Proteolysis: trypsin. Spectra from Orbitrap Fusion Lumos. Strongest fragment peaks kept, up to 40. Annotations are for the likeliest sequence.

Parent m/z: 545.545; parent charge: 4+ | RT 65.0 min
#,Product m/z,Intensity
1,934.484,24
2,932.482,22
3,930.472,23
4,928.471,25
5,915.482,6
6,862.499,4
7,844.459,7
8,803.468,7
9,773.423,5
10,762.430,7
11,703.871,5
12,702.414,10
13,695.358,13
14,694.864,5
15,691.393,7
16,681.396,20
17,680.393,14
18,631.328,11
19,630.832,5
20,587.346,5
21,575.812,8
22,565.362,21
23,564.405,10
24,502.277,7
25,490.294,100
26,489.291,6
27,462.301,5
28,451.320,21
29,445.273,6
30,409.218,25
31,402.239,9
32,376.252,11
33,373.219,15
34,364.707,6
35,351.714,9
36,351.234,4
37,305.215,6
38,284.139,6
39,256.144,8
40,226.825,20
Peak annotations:
y1 +K[TMTpro] 451.320
y2 +N 565.362
y3 +H 702.414
y3^2 351.714
y4 +T 803.468
y4^2 402.239
y6^2 +AE 502.277
y7^2 +F 575.812
y9^2 +QQ 703.871
b1 +[TMTpro]-A 376.252
b2 +N 490.294
b3 +P 587.346
b4 +W 773.423
y5-NH3 915.482
y8-H2O^2 630.832
y8-NH3^2 631.328
y9-H2O^2 694.864
y9-NH3^2 695.358
a2 462.301
int(PW-CO) 256.144
int(PW) 284.139
tag ion 305.215
Interpretation: [TMTpro]-ANPWQQFAETHNK[TMTpro]
Posterior probability: 99%
Theoretical neutral mass: 2178.1467 Da
Share of listed intensity explained: 53%
Bonds covered: 10 of 12
Order not fixed by the main ion series: A8-E9